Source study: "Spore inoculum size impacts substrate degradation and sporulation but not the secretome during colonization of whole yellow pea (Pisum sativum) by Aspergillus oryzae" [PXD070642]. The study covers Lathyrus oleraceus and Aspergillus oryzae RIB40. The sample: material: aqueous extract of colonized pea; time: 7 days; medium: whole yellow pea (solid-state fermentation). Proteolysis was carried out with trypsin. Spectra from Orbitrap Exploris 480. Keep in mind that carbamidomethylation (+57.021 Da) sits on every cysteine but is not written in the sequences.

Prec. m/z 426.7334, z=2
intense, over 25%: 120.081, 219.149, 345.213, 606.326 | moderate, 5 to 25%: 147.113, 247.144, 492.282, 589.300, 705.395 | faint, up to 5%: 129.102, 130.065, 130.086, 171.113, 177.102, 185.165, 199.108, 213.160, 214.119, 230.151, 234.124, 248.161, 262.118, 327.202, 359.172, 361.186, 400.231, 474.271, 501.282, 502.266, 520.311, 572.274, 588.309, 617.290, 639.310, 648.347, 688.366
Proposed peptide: FVNFPTK
Estimated confidence: high, 99%
Runners-up: none close
PTMs: none
Formula: C42H61N9O10
Calculated mass: 851.4541 Da
Intensity explained: 95%
Cleavages seen: 6 of 6
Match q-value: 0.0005
Source protein: DNA, SC005 (AO090005000386, Q2USK9)
Organism: Aspergillus oryzae
Neutral mass: 851.452 Da
Cleavage: one end was not made by the enzyme
Stretches of unproven order: none
Identified fragments: {"120.081": "F immonium", "129.102": "y1-H2O", "130.086": "y1-NH3", "147.113": "y1", "171.113": "internal-PT-CO", "199.108": "internal-PT", "214.119": "internal-VN", "219.149": "a2", "230.151": "y2-H2O", "234.124": "internal-NF-CO", "247.144": "b2", "248.161": "y2", "262.118": "internal-NF", "327.202": "y3-H2O", "345.213": "y3", "359.172": "internal-NFP", "361.186": "b3", "474.271": "y4-H2O", "492.282": "y4", "588.309": "y5-H2O", "589.300": "y5-NH3", "606.326": "y5", "688.366": "y6-NH3", "705.395": "y6"}